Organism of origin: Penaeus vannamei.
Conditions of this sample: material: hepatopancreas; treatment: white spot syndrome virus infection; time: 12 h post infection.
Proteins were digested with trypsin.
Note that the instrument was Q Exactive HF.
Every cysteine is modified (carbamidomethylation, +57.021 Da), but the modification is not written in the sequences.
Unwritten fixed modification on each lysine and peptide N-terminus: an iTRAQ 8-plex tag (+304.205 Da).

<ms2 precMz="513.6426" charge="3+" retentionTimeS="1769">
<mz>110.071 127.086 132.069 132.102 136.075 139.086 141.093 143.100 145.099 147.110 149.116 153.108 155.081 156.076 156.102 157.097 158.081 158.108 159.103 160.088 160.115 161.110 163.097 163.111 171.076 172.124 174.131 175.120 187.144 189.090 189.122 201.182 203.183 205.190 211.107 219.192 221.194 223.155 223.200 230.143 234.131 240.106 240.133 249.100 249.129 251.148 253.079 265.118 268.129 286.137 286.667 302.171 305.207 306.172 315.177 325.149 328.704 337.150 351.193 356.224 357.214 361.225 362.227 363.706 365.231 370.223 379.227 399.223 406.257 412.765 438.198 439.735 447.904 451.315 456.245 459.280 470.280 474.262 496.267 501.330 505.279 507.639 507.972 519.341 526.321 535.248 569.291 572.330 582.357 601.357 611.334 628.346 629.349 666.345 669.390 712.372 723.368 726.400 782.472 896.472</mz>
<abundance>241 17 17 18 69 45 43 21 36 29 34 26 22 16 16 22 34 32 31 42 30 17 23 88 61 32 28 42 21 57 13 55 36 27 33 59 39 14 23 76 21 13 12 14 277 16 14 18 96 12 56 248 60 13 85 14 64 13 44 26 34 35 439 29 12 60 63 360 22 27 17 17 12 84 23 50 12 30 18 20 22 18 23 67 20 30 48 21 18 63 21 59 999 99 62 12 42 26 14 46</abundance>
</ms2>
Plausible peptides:
- TLHTISMK, good, 90%
PTMs: only the fixed ones | Error: -3.4 ppm | Bond coverage: 7 of 7 | Species: Penaeus vannamei | Order not shown by the fragments: none
Identified fragments: 110.071 H immonium, 451.315 y_1, 519.341 b_2, 328.704 b_3²⁺, 379.227 b_4²⁺, 669.390 y_3, 370.223 b_4-H2O²⁺, 507.972 precursor-H2O³⁺ iso1, 406.257 b_1, 501.330 b_2-H2O, 507.639 precursor-H2O³⁺, 582.357 y_2, 782.472 y_4, 470.280 b_6-H2O²⁺